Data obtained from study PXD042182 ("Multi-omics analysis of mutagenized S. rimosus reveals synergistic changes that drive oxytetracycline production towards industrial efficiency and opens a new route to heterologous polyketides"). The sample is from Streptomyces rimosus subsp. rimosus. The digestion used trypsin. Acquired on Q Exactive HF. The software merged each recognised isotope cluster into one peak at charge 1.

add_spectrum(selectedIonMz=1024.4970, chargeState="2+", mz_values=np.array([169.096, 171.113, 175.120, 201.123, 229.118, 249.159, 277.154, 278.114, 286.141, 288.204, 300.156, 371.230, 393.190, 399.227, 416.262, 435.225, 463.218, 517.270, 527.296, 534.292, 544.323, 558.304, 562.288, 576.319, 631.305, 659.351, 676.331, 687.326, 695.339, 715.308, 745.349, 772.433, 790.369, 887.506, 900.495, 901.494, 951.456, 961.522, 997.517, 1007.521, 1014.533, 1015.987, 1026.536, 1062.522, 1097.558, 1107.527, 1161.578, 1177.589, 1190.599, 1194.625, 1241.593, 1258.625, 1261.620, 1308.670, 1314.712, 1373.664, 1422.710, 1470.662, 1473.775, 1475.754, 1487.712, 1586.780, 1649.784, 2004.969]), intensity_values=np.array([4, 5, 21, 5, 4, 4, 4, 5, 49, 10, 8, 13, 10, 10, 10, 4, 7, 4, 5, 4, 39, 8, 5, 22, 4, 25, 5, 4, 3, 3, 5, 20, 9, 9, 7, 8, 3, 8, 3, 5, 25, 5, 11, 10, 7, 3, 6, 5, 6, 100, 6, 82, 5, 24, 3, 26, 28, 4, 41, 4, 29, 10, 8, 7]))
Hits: {"VADLYNNPM[Oxidation]NQLDQQLR": 0.99}
Mods: oxidation on M9; Calculated mass: 2046.9793 Da; Mass error: +0.1 ppm; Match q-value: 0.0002; Source protein: Major membrane protein I (mmpI3, A0ABY3YTV6); Protein positions: 275-291; Neutral mass: 2046.979 Da
Fragment ions:
171.113  b2
175.120  y1
201.123  int(DL-CO)
229.118  int(DL)
249.159  int(LY-CO)
277.154  int(LY)
278.114  int(YN)
286.141  b3
288.204  y2
300.156  int(ADL)
371.230  a4
399.227  b4
416.262  y3
463.218  int(ADLY)
527.296  y4-NH3
534.292  a5
544.323  y4
562.288  b5
659.351  y5
676.331  b6
715.308  int(PM[Oxidation]NQLD)
772.433  y6
790.369  b7
900.495  y7
997.517  y8-NH3
1014.533  y8
1015.987  p-NH3^2+
1161.578  y9
1194.625  y10-CH4SO
1241.593  y10-NH3
1258.625  y10
1308.670  y11-CH4SO
1422.710  y12-CH4SO
1649.784  y13